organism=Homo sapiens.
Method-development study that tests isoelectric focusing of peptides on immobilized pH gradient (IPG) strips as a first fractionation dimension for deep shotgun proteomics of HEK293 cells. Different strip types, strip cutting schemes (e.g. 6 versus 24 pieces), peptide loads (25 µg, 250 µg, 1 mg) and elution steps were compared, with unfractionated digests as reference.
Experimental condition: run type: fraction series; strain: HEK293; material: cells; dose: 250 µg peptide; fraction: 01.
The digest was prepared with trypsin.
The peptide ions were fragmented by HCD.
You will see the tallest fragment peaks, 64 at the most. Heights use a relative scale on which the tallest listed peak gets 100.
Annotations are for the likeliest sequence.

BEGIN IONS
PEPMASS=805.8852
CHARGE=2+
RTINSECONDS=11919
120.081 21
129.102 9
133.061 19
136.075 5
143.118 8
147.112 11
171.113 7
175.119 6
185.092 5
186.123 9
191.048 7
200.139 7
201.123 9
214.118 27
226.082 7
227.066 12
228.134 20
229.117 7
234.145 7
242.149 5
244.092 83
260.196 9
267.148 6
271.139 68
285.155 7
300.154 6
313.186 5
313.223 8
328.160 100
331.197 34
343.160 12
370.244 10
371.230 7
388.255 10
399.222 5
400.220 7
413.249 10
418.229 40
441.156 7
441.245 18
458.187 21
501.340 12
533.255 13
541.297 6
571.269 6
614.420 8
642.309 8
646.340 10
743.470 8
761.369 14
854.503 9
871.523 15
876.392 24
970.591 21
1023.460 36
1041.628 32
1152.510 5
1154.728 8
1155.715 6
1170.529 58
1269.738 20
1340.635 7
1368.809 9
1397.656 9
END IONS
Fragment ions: 120.081 [imm. F], 129.102 [y1-H2O], 143.118 [internal IG-CO], 147.112 [y1], 171.113 [internal IG], 185.092 [internal SP], 186.123 [a2], 201.123 [internal DL-CO], 214.118 [b2], 228.134 [internal IGG], 229.117 [internal DL], 234.145 [y2], 271.139 [b3], 313.186 [y3-H2O], 328.160 [b4], 331.197 [y3], 400.220 [y4-H2O], 413.249 [a5], 418.229 [y4], 441.245 [b5], 533.255 [y5], 642.309 [y11++], 646.340 [y6], 761.369 [y7], 876.392 [y8], 1023.460 [y9], 1152.510 [y10-H2O], 1170.529 [y10], 1340.635 [y12], 1397.656 [y13]
Sequences that fit:
* [+43.0058]-GIGGIFFDDLDSPSK | 99%
Elemental formula: C72H107N17O25 | Monoisotopic mass: 1609.7624 Da | Mass error: -4.1 ppm | Matched intensity: 59% | Bonds covered: 13 of 14 | Protein match: Oxygen-dependent coproporphyrinogen-III oxidase, mitochondrial (CPOX, P36551) | Position in protein: 333-347 | Organism: Homo sapiens | Observed mass: 1609.756 Da | Residues the ladder does not order: G1-I2